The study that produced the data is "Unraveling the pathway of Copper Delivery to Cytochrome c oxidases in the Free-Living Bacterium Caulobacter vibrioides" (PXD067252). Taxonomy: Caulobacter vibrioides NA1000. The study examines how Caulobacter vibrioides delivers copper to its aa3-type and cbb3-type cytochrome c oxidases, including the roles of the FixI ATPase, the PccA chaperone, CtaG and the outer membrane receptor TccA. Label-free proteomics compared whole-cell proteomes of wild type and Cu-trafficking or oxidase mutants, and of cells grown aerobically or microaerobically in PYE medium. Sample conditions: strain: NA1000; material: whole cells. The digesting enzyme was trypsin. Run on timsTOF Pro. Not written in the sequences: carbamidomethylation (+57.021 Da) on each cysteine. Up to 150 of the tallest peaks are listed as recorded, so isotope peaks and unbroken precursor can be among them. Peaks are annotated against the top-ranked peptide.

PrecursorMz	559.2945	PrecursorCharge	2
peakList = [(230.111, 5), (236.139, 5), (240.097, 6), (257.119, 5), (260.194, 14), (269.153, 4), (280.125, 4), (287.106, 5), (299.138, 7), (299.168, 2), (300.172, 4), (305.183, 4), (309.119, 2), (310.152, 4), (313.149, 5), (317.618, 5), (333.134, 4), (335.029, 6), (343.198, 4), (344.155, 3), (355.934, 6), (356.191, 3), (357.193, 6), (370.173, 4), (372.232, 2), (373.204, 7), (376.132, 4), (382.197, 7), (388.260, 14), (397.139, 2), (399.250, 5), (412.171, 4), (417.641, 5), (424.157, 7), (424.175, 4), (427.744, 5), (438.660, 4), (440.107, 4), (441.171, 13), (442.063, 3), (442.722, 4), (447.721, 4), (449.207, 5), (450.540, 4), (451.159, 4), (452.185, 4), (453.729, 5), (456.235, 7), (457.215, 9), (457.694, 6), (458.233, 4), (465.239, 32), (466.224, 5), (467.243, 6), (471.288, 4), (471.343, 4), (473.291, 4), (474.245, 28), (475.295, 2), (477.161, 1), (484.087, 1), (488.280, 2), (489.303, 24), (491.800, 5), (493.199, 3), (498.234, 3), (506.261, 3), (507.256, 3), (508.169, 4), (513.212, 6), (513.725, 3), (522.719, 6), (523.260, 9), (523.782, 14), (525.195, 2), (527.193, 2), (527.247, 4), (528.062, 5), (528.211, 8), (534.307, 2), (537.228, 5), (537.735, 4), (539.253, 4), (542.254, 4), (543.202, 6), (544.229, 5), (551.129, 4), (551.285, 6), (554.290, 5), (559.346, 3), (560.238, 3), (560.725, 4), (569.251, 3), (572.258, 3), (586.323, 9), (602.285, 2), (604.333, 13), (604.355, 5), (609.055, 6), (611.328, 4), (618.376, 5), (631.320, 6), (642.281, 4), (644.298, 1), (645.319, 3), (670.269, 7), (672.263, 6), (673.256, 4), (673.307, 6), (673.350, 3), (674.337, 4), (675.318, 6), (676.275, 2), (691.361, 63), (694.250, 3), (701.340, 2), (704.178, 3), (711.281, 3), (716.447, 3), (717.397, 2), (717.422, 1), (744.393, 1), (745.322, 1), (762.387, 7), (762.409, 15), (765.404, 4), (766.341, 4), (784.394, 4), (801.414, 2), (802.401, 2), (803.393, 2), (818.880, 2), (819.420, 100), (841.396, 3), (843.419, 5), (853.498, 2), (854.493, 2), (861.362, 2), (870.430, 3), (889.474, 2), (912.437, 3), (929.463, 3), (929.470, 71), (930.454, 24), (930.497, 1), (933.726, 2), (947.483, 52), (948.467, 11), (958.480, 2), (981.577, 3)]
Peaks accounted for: 260.194 is y_2 +LK; 388.260 is y_3 +Q; 489.303 is y_4 +T; 604.333 is y_5 +D; 691.361 is y_6 +S; 762.409 is y_7 +A; 819.420 is y_8 +G; 947.483 is y_9 +Q; 474.245 is y_9 2+; 523.782 is y_10 2+ +V; 299.168 is b_3 +AVQ; 356.191 is b_4 +G; 471.288 is y_4-H2O; 586.323 is y_5-H2O; 673.350 is y_6-H2O; 674.337 is y_6-NH3; 744.393 is y_7-H2O; 801.414 is y_8-H2O; 802.401 is y_8-NH3; 929.470 is y_9-H2O; 930.454 is y_9-NH3; 465.239 is y_9-H2O 2+; 343.198 is int TQL
Proposed peptide: AVQGASDTQLK
Match confidence: very high, 99%
Other possibilities: none found
Elemental formula: C46H80N14O18; Precursor mass error: -2.7 ppm; Matched intensity: 48%; Bonds covered: 9 of 10; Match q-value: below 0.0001; Precursor neutral mass: 1116.574 Da